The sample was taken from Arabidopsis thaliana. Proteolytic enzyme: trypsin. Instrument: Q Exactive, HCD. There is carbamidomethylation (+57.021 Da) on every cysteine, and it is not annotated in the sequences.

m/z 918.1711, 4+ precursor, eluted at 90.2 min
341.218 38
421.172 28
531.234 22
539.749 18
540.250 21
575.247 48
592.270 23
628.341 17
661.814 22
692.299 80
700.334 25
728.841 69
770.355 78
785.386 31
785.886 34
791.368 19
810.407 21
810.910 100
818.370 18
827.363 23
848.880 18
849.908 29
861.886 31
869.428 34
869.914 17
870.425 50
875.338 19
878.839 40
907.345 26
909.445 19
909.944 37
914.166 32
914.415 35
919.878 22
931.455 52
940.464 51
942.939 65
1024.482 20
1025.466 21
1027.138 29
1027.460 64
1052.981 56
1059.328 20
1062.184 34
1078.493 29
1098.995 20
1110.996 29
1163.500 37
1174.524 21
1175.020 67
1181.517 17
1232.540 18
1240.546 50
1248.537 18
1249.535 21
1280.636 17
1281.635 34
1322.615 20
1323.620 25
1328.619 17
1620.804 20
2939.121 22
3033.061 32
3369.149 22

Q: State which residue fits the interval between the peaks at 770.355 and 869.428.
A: A gap of 99.073 fits valine (V), residue mass 99.068.

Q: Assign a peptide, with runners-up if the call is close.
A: DKYANPEIM(ox)IMENGYGEELGASDSVAVGTADHNR
Assignment confidence: very strong
Next best: none

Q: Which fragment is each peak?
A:
- b9-NH3++, 531.234
- b9++, 539.749
- b9++ iso1, 540.250
- b5-NH3, 575.247
- b5, 592.270
- b11++, 661.814
- y14++, 700.334
- y15++, 728.841
- y7, 770.355
- y16++, 785.386
- y16++ iso1, 785.886
- b7, 818.370
- y17++, 849.908
- y8, 869.428
- b8, 931.455
- y9, 940.464
- y19++, 942.939
- y20++, 1024.482
- y21++, 1052.981
- b9, 1078.493
- y23++, 1174.524
- b11, 1322.615
- b11 iso1, 1323.620
- y13, 1328.619

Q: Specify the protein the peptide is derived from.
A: Beta-glucosidase 23 (BGLU23, Q9SR37), residues 407 to 440; number of other genes with the same peptide: 2.

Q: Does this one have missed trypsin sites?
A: The missed-cleavage count is 1, with no cut after K2.

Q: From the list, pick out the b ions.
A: b5, b7, b8, b9 and b11.